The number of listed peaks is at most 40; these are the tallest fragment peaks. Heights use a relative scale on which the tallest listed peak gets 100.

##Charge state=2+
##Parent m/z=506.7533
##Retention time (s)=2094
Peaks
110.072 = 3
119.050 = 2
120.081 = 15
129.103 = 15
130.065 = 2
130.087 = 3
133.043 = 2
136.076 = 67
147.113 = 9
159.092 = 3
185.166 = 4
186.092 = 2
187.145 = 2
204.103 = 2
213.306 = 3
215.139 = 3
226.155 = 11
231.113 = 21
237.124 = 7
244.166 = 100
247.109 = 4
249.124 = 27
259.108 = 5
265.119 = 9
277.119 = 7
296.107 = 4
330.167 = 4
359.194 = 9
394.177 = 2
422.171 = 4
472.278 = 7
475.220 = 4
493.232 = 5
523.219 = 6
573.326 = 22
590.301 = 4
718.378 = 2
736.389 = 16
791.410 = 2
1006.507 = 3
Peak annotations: [(120.08, "immonium F"), (129.10, "y1-H2O"), (130.09, "y1-NH3"), (136.08, "immonium Y"), (147.11, "y1"), (187.15, "internal TI-CO"), (215.14, "internal TI"), (226.16, "y2-H2O"), (237.12, "internal YT-CO"), (244.17, "y2"), (247.11, "internal YT-H2O"), (249.12, "a2"), (259.11, "b2-H2O"), (265.12, "internal YT"), (277.12, "b2"), (330.17, "internal TID"), (359.19, "y3"), (422.17, "b3-H2O"), (472.28, "y4"), (493.23, "internal YTID"), (523.22, "b4-H2O"), (573.33, "y5"), (718.38, "y6-H2O"), (736.39, "y6")]
Ranking:
1. EFYTIDPK, 0.99
PTMs: none | Elemental formula: C48H69N9O15 | Theoretical neutral mass: 1011.4913 Da | Precursor mass error: +0.7 ppm | Intensity explained: 85% | Bonds covered: 6 of 7 | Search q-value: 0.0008 | Order not shown by the fragments: E1-F2

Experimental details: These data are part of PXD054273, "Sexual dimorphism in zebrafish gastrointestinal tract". Source species: Danio rerio. Experimental condition: material: gastrointestinal tract. The protein sample was treated with trypsin for digestion. Instrument: Q Exactive HF (fragmentation by HCD).